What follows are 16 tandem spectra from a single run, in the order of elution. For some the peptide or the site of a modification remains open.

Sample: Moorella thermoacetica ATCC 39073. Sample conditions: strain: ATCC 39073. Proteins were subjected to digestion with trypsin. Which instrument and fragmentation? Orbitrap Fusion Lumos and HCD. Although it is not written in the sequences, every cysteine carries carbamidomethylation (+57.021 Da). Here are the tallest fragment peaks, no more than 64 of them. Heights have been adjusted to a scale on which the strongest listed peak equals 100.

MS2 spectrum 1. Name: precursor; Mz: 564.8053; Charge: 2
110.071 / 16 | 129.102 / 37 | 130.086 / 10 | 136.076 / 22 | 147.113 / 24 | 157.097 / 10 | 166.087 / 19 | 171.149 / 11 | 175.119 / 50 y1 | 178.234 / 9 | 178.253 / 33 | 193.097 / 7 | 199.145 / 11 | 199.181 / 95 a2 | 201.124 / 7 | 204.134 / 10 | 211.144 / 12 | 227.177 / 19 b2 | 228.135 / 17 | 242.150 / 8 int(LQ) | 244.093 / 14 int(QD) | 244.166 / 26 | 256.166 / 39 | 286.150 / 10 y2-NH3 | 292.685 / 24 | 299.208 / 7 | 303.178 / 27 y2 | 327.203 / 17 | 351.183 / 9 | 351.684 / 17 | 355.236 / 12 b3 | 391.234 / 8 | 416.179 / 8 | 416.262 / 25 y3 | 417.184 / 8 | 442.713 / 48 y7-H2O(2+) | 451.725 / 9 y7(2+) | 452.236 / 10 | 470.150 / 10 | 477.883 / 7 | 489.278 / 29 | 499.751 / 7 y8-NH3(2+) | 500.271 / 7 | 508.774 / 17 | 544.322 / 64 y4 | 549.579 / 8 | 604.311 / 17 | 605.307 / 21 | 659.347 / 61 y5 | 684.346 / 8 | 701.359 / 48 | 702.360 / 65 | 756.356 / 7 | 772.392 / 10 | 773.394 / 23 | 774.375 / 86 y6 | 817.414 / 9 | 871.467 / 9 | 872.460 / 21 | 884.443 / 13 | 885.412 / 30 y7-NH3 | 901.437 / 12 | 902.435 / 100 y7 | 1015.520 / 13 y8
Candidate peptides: {"LLQDN(+0.98)QIQR": "98%"}
Formula: C47H81N15O17
Share of listed intensity explained: 47%
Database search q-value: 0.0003
Neutral mass: 1127.596 Da

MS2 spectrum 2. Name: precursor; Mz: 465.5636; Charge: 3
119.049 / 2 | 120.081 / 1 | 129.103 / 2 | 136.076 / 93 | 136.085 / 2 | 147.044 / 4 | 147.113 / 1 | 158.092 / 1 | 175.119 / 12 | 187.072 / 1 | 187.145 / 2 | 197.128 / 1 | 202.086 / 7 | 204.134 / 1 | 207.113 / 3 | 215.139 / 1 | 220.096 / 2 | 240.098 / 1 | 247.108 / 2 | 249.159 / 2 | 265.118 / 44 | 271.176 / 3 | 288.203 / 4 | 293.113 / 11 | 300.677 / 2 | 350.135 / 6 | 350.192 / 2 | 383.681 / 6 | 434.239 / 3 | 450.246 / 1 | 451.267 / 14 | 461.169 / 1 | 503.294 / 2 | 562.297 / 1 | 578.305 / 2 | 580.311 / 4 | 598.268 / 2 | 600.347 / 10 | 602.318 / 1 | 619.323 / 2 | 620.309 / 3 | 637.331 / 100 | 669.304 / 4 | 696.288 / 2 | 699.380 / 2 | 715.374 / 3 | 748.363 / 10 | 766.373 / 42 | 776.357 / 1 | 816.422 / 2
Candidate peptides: unknown
Neutral mass: 1393.669 Da

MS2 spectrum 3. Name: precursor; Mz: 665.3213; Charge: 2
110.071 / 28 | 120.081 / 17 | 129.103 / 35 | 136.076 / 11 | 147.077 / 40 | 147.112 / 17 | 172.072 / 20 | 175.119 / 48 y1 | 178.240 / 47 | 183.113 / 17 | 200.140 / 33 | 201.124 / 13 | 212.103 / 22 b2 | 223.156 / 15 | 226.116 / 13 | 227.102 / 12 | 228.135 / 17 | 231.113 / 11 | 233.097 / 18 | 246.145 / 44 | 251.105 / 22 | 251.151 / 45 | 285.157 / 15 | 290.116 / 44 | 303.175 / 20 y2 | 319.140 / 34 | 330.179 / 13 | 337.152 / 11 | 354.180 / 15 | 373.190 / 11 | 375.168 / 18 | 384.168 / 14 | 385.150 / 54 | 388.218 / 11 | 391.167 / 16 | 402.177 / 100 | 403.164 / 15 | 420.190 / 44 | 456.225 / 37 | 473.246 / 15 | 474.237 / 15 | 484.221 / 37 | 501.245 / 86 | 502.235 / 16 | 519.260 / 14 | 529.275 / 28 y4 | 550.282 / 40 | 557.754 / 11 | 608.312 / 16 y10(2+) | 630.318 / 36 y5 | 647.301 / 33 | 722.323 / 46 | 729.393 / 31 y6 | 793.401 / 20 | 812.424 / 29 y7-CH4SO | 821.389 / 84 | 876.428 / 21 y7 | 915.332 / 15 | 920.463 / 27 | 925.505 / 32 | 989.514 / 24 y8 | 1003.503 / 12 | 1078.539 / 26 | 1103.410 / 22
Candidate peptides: {"NPELM(+15.99)VTPEQR": "90%"}
Formula: C55H92N16O20S
Share of listed intensity explained: 16%
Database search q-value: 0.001
Neutral mass: 1328.628 Da

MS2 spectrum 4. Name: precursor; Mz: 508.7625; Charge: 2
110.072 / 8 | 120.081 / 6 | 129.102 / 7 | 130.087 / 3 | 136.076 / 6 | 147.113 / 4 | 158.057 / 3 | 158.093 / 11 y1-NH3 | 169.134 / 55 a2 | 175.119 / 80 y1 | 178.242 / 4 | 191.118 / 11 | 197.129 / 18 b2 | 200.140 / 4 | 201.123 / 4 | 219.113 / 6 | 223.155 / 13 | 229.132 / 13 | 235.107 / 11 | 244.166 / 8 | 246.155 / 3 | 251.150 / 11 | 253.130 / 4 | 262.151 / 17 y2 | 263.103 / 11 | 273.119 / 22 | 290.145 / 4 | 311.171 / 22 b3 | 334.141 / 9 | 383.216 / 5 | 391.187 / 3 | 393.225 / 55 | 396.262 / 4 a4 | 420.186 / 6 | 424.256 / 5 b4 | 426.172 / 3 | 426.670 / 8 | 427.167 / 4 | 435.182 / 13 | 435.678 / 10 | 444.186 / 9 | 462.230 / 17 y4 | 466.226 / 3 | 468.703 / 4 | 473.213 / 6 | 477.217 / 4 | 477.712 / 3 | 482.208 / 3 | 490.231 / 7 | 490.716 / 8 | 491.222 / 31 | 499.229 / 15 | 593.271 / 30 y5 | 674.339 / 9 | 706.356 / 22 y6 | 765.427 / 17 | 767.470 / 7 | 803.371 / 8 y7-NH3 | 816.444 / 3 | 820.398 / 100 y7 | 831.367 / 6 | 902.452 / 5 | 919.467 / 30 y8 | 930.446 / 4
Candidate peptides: {"PVNLMAESR": "99%"}
Formula: C42H73N13O14S
Share of listed intensity explained: 49%
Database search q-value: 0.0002
Neutral mass: 1015.510 Da

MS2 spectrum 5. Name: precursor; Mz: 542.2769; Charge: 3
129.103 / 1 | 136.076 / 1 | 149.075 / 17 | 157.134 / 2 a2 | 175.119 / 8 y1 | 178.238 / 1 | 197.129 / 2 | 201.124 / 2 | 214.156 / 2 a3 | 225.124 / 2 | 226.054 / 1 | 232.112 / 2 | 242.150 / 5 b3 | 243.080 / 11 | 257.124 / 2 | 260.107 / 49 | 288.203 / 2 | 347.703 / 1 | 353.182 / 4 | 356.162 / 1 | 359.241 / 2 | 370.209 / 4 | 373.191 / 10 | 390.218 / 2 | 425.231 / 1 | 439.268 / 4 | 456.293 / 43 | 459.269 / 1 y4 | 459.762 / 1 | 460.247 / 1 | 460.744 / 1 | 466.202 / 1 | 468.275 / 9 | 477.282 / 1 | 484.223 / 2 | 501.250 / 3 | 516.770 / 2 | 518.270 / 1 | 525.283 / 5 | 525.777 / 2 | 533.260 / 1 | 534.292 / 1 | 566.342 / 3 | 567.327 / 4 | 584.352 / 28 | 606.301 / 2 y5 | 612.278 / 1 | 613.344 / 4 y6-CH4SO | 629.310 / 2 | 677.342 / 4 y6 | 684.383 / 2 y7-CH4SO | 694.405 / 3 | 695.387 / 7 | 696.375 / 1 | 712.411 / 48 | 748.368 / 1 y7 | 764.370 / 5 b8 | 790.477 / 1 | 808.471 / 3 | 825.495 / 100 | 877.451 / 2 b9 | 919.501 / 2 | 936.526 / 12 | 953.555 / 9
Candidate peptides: {"AIGDHGVNIAAM(+15.99)QVGR": "65%", "something else": "35%"}
Neutral mass: 1623.809 Da

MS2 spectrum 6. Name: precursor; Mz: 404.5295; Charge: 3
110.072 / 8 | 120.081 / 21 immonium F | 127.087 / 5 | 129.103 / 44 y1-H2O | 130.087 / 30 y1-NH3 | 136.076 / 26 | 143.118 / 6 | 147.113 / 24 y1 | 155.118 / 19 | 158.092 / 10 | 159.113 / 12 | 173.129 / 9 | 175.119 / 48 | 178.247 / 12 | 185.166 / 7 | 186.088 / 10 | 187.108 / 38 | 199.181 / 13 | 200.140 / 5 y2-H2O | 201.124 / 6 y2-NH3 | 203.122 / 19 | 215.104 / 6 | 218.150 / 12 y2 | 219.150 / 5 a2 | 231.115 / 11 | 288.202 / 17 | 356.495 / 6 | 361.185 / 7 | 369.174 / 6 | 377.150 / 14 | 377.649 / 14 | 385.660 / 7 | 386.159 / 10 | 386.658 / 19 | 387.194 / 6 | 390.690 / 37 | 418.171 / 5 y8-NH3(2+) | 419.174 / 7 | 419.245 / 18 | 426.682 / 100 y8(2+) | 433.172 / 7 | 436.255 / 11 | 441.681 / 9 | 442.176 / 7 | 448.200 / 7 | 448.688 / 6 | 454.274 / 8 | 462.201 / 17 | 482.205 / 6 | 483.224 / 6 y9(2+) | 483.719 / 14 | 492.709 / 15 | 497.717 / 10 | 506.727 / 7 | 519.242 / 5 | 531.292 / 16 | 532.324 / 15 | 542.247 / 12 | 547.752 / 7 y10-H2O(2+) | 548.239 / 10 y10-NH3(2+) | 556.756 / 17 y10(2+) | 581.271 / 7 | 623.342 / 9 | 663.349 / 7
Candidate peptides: {"VFLNPQDAAAK, carrying a calcium ion in place of two protons (+37.947 Da) at an undetermined site": "90%"}
Neutral mass: 1210.567 Da

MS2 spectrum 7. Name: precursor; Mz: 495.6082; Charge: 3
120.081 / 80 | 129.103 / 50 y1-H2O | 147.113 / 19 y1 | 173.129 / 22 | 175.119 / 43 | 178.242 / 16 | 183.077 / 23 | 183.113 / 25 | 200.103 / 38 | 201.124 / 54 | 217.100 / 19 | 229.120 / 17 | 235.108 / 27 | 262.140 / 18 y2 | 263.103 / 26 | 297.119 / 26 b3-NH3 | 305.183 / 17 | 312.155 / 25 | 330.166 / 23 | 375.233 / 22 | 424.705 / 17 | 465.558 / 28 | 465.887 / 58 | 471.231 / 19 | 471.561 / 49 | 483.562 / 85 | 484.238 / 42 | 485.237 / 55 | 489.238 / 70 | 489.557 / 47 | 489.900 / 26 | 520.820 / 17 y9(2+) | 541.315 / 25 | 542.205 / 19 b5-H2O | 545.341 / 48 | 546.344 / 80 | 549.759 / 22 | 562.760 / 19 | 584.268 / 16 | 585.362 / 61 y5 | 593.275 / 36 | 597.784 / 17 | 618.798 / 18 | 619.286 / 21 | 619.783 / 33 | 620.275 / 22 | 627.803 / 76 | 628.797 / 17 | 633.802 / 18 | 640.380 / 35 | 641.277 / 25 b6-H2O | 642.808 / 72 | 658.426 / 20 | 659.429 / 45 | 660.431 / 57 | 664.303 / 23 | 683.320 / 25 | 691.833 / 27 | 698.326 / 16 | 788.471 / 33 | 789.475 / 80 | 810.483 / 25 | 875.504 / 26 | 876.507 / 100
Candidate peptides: {"QGQMN(+0.98)VLKPLIDK": "55%", "Q(+0.98)GQMNVLKPLIDK": "10%", "something else": "35%"}
The fragments leave the site open.
Neutral mass: 1483.803 Da

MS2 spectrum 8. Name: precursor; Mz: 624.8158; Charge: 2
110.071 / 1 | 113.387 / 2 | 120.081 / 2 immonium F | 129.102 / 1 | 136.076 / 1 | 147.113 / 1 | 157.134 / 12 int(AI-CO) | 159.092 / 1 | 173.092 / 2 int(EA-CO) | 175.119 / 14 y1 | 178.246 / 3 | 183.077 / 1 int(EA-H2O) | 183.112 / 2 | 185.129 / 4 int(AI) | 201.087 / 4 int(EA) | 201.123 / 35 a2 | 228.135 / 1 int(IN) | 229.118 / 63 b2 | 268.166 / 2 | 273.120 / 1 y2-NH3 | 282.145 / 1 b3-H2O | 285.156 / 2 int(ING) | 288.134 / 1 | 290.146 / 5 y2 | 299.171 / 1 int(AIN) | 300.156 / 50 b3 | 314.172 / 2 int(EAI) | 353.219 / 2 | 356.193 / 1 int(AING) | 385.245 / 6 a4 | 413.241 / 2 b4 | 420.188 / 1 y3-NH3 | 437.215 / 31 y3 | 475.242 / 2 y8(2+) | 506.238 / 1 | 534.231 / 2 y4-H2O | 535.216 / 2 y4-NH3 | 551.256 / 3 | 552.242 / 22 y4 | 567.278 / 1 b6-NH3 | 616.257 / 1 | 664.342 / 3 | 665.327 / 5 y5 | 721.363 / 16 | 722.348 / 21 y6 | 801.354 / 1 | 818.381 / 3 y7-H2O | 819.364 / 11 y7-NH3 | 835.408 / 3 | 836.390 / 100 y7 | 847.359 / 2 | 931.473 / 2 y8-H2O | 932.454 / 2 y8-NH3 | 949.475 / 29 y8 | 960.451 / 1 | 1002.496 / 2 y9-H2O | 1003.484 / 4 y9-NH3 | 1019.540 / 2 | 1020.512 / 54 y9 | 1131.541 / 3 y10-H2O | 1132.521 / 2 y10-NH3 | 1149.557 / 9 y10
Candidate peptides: {"VEAINGLN(+0.98)FDR": "95%"}
Formula: C54H85N15O19
Share of listed intensity explained: 91%
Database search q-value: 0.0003
Neutral mass: 1247.617 Da

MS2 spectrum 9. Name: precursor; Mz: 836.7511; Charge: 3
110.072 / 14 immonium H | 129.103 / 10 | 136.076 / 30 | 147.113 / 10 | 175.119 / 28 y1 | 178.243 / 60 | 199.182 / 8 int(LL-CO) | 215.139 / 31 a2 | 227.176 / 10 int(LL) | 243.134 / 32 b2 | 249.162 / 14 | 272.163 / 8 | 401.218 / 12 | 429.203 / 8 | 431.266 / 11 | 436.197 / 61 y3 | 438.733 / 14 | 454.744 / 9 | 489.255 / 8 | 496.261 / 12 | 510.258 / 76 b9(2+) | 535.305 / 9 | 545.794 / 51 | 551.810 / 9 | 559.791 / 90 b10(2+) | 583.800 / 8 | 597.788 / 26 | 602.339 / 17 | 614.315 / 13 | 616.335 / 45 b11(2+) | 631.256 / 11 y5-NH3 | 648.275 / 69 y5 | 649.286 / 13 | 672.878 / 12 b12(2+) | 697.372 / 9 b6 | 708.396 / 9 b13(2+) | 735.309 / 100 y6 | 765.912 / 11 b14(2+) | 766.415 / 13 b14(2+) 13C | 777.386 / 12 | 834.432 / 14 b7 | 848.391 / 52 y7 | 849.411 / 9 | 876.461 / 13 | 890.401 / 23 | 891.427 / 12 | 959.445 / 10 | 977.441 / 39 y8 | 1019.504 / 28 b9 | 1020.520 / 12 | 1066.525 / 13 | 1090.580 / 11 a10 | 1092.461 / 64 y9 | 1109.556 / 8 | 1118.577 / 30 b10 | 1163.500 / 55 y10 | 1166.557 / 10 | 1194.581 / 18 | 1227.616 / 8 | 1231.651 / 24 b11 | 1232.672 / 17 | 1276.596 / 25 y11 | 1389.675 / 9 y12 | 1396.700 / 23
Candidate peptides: {"LEFGLHHGQVLLADEISPDTCR with an M+1 precursor": "99%"}
Formula: C109H171N31O35S
Share of listed intensity explained: 64%
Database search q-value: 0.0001
Neutral mass: 2507.231 Da (M+1 peak)

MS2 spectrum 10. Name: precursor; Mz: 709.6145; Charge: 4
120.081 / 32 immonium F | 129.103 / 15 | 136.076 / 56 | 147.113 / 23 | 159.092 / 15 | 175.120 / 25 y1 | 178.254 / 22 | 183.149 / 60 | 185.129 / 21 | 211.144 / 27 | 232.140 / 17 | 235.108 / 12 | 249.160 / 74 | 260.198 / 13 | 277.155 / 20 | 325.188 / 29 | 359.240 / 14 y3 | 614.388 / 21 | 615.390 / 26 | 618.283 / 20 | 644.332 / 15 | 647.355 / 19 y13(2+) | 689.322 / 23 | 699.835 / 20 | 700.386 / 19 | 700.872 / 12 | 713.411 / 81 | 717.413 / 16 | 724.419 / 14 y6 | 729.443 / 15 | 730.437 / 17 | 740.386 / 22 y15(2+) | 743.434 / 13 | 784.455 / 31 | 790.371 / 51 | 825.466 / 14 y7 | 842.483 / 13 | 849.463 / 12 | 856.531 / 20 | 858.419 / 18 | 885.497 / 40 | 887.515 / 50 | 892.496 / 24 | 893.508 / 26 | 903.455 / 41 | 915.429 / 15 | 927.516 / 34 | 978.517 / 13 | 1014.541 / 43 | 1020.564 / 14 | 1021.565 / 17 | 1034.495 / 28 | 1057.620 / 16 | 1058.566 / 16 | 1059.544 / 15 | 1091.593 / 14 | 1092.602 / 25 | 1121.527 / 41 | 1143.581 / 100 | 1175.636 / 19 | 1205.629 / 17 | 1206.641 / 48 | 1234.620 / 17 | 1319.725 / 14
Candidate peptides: {"STLTGHPALTETFGEGSGGPLTHIDLAR": "85%", "something else": "15%"}
Formula: C123H195N35O42
Share of listed intensity explained: 8%
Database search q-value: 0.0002
Neutral mass: 2834.429 Da

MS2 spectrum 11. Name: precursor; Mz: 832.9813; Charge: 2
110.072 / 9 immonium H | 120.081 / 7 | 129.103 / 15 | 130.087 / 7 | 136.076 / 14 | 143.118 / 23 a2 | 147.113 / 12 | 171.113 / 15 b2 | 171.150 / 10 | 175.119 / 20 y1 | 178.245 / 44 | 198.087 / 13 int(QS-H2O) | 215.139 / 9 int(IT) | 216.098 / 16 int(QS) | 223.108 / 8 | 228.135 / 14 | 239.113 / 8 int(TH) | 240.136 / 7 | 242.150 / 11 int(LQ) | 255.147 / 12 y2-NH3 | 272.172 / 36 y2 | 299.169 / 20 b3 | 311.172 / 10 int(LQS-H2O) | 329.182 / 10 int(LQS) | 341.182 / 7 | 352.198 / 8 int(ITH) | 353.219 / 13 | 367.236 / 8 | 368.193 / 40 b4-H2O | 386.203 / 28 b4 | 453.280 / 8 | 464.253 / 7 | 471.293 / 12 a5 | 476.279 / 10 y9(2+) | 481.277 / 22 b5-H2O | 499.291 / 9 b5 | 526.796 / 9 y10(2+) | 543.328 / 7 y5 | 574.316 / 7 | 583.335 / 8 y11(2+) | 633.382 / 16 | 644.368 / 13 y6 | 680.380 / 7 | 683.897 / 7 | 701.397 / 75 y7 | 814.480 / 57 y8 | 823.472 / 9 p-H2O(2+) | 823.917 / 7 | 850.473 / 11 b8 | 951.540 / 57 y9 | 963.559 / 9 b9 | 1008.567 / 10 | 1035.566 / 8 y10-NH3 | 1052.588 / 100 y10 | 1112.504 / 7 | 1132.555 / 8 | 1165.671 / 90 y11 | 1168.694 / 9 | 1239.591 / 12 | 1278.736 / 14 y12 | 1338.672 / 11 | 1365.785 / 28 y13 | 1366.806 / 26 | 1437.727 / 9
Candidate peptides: {"GLQSIITHLGTTAVPR with an M+1 precursor": "99%"}
Formula: C73H126N22O22
Share of listed intensity explained: 73%
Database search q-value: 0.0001
Neutral mass: 1663.948 Da (M+1 peak)

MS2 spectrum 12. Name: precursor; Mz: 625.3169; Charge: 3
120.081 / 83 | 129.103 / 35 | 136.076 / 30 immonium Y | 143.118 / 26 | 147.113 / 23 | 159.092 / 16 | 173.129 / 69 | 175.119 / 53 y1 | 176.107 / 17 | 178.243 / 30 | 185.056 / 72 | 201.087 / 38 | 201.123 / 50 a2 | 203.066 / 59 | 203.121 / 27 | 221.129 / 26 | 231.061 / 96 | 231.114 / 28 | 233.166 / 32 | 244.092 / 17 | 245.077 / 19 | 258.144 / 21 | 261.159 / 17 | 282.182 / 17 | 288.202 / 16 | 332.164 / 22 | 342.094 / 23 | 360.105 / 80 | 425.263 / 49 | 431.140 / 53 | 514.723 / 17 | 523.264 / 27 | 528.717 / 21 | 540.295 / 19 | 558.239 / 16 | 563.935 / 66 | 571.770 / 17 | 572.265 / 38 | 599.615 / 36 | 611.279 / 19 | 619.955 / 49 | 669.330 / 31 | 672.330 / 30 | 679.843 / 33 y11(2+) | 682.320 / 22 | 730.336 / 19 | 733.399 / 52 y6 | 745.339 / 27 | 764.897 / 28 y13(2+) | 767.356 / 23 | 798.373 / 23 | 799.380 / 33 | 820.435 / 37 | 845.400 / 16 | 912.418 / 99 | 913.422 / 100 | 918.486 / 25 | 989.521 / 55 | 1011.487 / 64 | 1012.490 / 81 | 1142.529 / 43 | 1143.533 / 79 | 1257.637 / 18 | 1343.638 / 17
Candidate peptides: {"LDDGIDPREQGQPIYR with an M+2 precursor": "75%", "something else": "25%"}
Neutral mass: 1872.929 Da (M+2 peak)

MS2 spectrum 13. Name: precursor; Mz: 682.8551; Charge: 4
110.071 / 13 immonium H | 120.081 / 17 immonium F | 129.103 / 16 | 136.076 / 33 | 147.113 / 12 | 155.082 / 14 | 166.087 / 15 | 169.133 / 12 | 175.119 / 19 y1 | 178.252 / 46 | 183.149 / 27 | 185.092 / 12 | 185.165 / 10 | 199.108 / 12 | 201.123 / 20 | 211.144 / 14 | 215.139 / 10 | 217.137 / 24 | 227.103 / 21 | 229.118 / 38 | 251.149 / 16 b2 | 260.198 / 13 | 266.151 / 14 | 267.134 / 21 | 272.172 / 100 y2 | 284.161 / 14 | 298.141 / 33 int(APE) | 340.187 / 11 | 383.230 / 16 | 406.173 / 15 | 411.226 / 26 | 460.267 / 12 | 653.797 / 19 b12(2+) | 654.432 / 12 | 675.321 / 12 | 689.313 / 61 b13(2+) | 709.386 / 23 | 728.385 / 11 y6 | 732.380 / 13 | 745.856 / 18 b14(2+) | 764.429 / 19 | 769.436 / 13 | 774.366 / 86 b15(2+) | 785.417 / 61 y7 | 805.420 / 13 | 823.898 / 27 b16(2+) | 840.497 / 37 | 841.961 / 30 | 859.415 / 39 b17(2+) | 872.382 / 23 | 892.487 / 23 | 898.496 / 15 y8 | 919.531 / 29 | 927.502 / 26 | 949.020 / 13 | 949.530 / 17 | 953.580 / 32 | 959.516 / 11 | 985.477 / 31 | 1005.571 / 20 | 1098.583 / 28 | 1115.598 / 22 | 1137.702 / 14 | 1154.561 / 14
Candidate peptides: {"LHFAAPEHSSDNAIGVALLGLDIDPR": "85%", "something else": "15%"}
Formula: C121H190N34O38
Share of listed intensity explained: 36%
Neutral mass: 2727.391 Da

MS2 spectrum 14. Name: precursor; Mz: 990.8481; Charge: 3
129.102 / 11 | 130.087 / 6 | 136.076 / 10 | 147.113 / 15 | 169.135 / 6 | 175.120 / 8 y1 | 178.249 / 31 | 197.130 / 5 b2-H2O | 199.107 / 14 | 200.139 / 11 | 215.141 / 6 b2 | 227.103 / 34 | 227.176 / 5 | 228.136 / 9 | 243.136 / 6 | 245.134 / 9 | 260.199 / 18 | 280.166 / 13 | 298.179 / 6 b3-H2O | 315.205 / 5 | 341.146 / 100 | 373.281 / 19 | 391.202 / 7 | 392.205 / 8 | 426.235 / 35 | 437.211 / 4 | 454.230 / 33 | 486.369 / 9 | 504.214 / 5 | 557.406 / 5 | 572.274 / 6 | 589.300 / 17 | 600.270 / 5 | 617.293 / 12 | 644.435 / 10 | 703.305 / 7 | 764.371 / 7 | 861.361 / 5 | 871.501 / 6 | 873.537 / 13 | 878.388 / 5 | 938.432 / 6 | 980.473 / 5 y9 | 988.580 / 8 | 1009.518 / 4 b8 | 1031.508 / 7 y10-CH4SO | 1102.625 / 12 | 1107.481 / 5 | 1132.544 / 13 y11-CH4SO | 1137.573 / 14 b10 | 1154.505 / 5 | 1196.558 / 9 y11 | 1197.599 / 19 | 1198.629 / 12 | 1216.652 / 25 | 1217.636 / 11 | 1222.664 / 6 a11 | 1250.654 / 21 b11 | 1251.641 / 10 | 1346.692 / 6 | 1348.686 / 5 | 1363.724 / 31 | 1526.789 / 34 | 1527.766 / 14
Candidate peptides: {"LTTWELHQAGIPVTLITDNM(+15.99)AATVMAR with an M+1 precursor": "55%", "LTTWELHQAGIPVTLITDNMAATVM(+15.99)AR with an M+1 precursor": "35%"}
The fragments leave the site open.
Neutral mass: 2969.522 Da (M+1 peak)

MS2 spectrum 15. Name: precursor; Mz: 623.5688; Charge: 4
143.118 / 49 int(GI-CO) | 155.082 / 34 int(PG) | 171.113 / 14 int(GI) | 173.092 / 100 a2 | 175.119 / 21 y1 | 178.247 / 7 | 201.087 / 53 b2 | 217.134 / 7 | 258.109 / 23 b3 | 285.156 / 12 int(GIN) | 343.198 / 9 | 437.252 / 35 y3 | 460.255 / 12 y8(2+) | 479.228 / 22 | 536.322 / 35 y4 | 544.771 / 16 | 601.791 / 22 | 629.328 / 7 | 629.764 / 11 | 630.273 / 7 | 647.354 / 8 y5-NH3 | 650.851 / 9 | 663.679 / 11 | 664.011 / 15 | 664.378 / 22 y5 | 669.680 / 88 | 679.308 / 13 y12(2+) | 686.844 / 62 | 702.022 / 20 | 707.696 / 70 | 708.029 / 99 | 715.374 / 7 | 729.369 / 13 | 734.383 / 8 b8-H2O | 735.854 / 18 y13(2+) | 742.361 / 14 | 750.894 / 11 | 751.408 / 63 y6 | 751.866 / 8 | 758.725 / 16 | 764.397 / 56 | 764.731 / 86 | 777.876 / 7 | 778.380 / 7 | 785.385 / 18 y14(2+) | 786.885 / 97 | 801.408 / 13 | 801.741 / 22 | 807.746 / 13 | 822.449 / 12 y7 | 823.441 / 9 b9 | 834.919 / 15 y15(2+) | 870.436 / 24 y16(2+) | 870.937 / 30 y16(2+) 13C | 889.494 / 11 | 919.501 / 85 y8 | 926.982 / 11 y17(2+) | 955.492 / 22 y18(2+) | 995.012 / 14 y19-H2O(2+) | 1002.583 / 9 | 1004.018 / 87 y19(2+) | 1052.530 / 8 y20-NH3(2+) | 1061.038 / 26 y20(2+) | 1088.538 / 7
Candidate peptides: {"AEGINPGLAVVLVGEDPASQVYVR with a calcium ion in place of two protons (+37.947 Da) (unlocalised)": "90%"}
Neutral mass: 2490.246 Da

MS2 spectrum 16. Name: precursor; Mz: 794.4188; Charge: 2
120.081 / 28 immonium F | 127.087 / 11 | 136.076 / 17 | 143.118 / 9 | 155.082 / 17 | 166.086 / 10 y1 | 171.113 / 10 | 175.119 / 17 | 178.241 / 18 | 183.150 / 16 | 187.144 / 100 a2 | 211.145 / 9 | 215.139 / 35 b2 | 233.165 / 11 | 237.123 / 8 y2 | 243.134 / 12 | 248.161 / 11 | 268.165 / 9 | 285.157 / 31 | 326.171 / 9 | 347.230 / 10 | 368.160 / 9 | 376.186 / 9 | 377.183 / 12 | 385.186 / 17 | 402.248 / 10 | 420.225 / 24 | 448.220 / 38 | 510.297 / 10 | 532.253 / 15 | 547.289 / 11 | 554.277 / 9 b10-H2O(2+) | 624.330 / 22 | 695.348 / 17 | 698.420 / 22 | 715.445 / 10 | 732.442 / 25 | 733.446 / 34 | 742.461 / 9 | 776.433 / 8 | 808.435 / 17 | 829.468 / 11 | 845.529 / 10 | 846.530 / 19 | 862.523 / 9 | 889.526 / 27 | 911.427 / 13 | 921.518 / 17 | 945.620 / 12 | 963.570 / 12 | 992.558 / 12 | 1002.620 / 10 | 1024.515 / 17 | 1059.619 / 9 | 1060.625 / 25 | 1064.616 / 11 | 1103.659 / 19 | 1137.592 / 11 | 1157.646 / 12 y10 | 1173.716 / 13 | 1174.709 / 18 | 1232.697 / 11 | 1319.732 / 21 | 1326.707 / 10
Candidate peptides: {"TITDPEFLHALLAF": "30%", "something else": "70%"}
Neutral mass: 1586.823 Da